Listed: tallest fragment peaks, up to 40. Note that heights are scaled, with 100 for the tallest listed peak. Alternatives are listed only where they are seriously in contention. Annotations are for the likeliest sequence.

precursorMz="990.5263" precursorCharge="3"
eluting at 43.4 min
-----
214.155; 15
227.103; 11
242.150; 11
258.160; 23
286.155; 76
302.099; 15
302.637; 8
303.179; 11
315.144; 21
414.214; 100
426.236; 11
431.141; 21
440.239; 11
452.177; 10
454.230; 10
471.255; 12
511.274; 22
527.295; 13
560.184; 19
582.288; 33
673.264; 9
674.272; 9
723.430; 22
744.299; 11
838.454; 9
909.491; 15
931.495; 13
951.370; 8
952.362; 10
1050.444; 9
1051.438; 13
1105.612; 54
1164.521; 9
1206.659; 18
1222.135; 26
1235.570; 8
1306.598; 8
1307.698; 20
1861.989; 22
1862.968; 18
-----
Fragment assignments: y2 +QR (303.179), y3 +H (440.239), y4 +A (511.274), y6 +LV (723.430), y7 +D (838.454), y8 +A (909.491), y10 +PV (1105.612), y11 +T (1206.659), y12 +T (1307.698), y17 (1861.989), y17^2+ (931.495), y23^2+ (1222.135), b2 +VW (286.155), b3 +Q (414.214), b4 +I (527.295), a2 (258.160), QI-CO internal (214.155), PE internal (227.103), QI internal (242.150), WQ internal (315.144), PEGGL internal (454.230), PEGGLQ internal (582.288)
Proposed peptide: VWQIPEGGLQPETNLTTPVADLVAHQR
Confidence: confident
Other possibilities: none found
Elemental formula: C132H209N37O41 | Calculated mass: 2968.5407 Da | Precursor mass error: +5.5 ppm | Matched intensity: 73% | Backbone bonds with an ion: 13 of 26 | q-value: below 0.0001 | From protein: Coronin (EmuJ_000258300, A0A087W2Q2) | Measured neutral mass: 2968.557 Da | Order not shown by the fragments: V1-W2, P5-Q10, P11-L15, P18-V19, L22-V23, Q26-R27

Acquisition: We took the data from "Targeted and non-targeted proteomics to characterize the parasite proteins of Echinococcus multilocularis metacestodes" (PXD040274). The sample was prepared from Echinococcus multilocularis. Experimental condition: material: metacestode vesicle tissue; method: nanoLC C18, Q Exactive, data-dependent label-free. Proteins were proteolysed with trypsin. For these spectra the fragmentation method was HCD.